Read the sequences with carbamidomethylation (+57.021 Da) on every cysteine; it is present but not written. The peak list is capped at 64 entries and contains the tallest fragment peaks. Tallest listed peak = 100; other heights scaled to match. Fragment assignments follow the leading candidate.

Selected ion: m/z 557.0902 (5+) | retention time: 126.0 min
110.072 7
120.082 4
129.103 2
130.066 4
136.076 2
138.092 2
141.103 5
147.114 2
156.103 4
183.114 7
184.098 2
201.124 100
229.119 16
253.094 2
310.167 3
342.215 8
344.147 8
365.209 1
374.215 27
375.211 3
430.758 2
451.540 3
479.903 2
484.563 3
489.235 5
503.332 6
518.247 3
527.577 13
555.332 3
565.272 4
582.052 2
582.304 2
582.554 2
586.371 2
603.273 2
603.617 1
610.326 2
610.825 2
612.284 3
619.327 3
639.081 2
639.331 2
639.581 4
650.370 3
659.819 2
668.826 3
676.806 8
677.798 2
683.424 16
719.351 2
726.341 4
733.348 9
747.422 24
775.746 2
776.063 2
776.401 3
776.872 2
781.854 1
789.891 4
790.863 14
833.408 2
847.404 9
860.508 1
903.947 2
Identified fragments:
* 147.11 = y1
* 503.33 = y4
* 650.37 = y5
* 747.42 = y6
* 374.22 = y6++
* 860.51 = y7
* 430.76 = y7++
* 229.12 = b2
* 344.15 = b3
* 603.62 = b16+++
* 129.10 = y1-H2O
* 586.37 = y5-CH4SO
* 683.42 = y6-CH4SO
* 342.22 = y6-CH4SO++
* 365.21 = y6-H2O++
* 201.12 = a2
* 253.09 = int. HD
* 110.07 = imm(H)
* 120.08 = imm(F)
Plausible peptides: {"DLDIFDRVGHSTAHDEIIPM[+15.9949]SIRK": "very likely"}
Modified residues: oxidation on M20
Theoretical neutral mass: 2780.3916 Da
From protein: Malectin (MLEC, Q14165)
Species: Homo sapiens

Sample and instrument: The specimen is from Homo sapiens. Recorded for this sample: method: Q Exactive, LC-MS/MS. Proteins were digested with trypsin. Spectra were acquired by HCD fragmentation.